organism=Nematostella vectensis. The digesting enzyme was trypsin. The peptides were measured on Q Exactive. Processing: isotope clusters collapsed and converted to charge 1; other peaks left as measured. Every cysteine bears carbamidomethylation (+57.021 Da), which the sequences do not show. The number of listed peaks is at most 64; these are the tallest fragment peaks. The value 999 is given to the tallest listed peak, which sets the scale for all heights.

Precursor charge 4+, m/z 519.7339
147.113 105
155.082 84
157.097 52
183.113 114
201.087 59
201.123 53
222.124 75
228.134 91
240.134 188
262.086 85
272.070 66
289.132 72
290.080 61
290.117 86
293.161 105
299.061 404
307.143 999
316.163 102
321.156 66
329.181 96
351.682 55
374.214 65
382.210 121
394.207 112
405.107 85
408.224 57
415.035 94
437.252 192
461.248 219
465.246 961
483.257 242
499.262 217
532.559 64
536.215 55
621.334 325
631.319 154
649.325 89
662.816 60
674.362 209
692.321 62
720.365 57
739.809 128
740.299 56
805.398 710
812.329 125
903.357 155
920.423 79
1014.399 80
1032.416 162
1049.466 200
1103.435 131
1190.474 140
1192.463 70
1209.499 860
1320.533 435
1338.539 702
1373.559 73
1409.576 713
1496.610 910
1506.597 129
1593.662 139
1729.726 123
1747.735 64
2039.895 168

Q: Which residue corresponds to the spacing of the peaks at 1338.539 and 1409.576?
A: That is a gap of 71.037, so it matches alanine (A) (residue mass 71.037).

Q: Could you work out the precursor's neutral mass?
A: The m/z less the proton mass (1.00728), all multiplied by 4, is 2074.906 Da.

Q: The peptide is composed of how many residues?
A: A total of 18 residues.

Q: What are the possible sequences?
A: EKAPGPSAECEDLRNDCK
Assignment confidence: near certain, 99%

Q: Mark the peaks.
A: 307.143 [y2]; 465.246 [b5-18]; 1496.610 [y12]; 1209.499 [y9]; 1409.576 [y11]; 805.398 [y6]; 1338.539 [y10]; 1320.533 [y10-18]; 483.257 [b5]; 499.262 [internal-DLRN]; 1049.466 [y8]; 240.134 [b2-18]; 1593.662 [y13]; 739.809 [y12-18^2]; 1729.726 [y15-18]; 147.113 [y1]; 329.181 [b3]; 649.325 [b7-18]; 290.117 [y2-17]; 262.086 [internal-EC-28]; 405.107 [internal-CED]; 155.082 [internal-PG]; 920.423 [y7]; 289.132 [y2-18]; 1192.463 [y9-17]; 272.070 [internal-EC-18]; 1747.735 [y15]; 290.080 [internal-EC]; 201.087 [internal-AE]; 720.365 [b8-18]; 408.224 [b4-18]; 740.299 [y12-17^2]; 536.215 [y4]

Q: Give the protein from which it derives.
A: ShKT domain-containing protein (NEMVEDRAFT_v1g241092, A7RW24), residues 75 to 92.

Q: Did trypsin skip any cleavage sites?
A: It contains 2, located after K2 and R14.

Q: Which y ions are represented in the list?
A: y1, y2, y4, y6, y7, y8, y9, y10, y11, y12, y13 and y15.

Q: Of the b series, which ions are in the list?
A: b3 and b5.